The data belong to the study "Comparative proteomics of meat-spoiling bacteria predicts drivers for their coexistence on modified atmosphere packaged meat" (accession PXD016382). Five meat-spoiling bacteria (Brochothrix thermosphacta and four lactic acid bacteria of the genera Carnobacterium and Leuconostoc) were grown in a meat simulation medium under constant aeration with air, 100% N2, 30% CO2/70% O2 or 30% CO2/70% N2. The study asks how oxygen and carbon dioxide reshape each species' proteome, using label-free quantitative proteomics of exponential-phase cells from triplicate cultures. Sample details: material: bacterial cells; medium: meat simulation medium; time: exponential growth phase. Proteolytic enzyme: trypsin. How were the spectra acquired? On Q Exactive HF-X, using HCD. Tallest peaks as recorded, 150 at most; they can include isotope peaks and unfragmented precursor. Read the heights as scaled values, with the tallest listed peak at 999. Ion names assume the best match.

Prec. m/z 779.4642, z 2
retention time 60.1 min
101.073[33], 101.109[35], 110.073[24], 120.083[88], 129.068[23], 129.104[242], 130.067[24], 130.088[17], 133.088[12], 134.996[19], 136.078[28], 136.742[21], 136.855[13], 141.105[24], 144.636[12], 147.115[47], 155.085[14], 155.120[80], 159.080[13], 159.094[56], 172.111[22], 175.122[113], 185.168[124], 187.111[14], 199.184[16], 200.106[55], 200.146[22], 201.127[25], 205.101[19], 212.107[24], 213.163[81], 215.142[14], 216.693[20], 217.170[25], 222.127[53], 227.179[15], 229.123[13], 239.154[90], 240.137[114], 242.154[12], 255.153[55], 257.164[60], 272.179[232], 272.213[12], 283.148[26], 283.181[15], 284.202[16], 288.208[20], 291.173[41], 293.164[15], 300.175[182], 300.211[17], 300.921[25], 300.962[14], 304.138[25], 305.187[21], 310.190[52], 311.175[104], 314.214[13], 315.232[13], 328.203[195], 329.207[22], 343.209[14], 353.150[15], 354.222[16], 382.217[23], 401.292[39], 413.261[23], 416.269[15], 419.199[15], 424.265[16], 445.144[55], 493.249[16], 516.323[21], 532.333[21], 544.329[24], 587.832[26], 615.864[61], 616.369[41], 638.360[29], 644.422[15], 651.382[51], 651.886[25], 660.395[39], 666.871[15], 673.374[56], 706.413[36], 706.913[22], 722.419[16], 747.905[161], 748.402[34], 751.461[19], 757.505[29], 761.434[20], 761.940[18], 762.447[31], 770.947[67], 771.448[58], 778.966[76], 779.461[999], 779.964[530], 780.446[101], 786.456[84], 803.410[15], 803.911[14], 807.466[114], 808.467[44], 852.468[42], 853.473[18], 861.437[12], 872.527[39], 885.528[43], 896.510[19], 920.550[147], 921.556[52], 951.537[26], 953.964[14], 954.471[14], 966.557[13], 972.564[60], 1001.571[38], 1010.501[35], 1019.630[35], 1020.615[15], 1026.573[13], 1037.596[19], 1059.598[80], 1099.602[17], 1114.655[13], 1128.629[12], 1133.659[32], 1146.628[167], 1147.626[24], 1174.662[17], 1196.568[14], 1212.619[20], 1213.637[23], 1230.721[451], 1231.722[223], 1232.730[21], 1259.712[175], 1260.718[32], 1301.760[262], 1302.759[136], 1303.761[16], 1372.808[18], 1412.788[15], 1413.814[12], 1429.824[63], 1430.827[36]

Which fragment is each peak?
101.073 immonium Q, 101.109 a1, 120.083 immonium F, 172.111 internal-QA-CO, 175.122 y1, 185.168 internal-VL-CO, 199.184 internal-LL-CO, 200.106 internal-QA, 212.107 internal-PN, 213.163 internal-VL, 227.179 internal-LL, 239.154 b2-H2O, 240.137 b2-NH3, 257.164 b2, 288.208 y2, 300.211 a3, 310.190 b3-H2O, 311.175 b3-NH3, 328.203 b3, 329.207 b3 isotope, 382.217 internal-APNV, 401.292 y3, 532.333 y4, 615.864 y10++, 616.369 y10++ isotope, 651.382 y11++, 651.886 y11++ isotope, 660.395 y5, 751.461 b7, 770.947 precursor-NH3++, 771.448 precursor-NH3++ isotope, 779.461 precursor++, 779.964 precursor++ isotope, 807.466 y6, 808.467 y6 isotope, 920.550 y7, 921.556 y7 isotope, 1019.630 y8, 1133.659 y9, 1230.721 y10, 1231.722 y10 isotope, 1232.730 y10 2nd isotope, 1301.760 y11, 1302.759 y11 isotope, 1303.761 y11 2nd isotope, 1412.788 y12-NH3, 1429.824 y12, 1430.827 y12 isotope

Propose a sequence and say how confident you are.
KQAPNVLFQMLLR
Certainty: 99%
Likely also present: WLLSSSVIEQLQR (2+), giving 300.175 b2, 413.261 b3, 416.269 y3, 544.329 y4, 673.374 y5, 786.456 y6, 885.528 y7, 972.564 y8, 1059.598 y9, 1146.628 y10, 1259.712 y11, 1372.808 y12